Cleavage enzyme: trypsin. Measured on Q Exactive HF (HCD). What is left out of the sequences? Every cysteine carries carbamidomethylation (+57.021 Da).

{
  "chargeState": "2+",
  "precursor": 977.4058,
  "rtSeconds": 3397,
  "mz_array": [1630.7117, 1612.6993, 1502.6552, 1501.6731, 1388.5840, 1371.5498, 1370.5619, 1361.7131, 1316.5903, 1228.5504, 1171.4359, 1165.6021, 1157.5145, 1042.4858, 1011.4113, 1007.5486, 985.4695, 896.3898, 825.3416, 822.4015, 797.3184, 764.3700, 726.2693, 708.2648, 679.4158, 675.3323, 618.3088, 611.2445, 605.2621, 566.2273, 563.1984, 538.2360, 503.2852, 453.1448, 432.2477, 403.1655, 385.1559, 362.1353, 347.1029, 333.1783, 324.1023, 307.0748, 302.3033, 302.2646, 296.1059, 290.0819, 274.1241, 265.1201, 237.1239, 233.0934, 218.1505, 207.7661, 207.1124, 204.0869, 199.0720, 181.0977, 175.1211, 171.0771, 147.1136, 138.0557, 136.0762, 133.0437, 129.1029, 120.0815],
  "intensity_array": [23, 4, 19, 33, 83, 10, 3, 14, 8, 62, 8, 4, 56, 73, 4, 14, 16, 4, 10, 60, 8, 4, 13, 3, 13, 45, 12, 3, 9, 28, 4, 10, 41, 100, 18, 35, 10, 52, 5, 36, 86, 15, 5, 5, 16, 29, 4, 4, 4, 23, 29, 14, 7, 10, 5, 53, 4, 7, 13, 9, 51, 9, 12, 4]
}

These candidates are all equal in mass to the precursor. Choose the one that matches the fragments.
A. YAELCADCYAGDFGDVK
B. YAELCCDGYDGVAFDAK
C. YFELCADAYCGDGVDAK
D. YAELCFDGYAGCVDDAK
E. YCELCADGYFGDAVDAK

Candidate E.

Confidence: 0.99
Interpreted peaks:
y1 147.1136
y2 218.1505
y3 333.1783
y4 432.2477
y5 503.2852
y6 618.3088
y7 675.3323
y8 822.4015
y9 985.4695
y10 1042.4858
y11 1157.5145
y12 1228.5504
y13 1388.5840
y14 1501.6731
y15 1630.7117
b2 324.1023
b3 453.1448
b4 566.2273
y1-H2O 129.1029
y13-H2O 1370.5619
y13-NH3 1371.5498
y15-H2O 1612.6993
a2 296.1059
a4 538.2360
int(LC) 274.1241
int(CE) 290.0819
int(CAD) 347.1029
int(CEL-H2O) 385.1559
int(CEL) 403.1655
int(CELC) 563.1984
imm F 120.0815
imm C(cam) 133.0437
imm Y 136.0762